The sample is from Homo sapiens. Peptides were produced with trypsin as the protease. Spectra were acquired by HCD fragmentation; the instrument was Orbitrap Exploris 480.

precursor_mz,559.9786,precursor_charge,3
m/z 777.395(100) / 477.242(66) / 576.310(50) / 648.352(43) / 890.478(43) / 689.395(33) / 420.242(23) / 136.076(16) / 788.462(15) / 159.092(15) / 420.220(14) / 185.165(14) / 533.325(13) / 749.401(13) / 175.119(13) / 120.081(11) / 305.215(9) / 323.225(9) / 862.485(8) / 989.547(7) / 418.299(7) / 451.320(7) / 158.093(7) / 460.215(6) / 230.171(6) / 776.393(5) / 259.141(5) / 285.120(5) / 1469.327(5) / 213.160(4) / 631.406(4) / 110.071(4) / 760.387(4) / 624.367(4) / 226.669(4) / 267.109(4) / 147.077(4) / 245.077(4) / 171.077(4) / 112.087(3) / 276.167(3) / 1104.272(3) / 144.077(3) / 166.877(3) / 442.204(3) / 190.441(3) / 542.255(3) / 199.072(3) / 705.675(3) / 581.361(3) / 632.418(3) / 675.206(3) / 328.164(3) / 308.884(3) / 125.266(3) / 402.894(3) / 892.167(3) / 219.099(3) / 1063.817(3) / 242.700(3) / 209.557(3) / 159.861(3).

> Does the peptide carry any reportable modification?
Yes, the peptide has a TMTpro tag on the N-terminus.

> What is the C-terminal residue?
R, that is, arginine.

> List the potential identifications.
(tmtpro)-DIDEIVLVGGSTR
Confidence: 99%
Also possible: none

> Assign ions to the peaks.
y1: 175.119
y2: 276.167
y4: 420.220
y5: 477.242
y6: 576.310
y7: 689.395
y8: 788.462
b1: 420.242
b2: 533.325
b3: 648.352
b4: 777.395
b5: 890.478
b6: 989.547
y1-NH3: 158.093
y2-NH3: 259.141
y5-NH3: 460.215
a4: 749.401
a5: 862.485
internal IV-CO: 185.165
internal IV: 213.160
internal DE: 245.077
imm(R-NH3): 112.087
intact tag: 305.215

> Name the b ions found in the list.
b1, b2, b3, b4, b5 and b6.

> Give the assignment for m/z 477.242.
m/z 477.242 is due to y5, that is, the last 5 residues (GGSTR), charge 1+.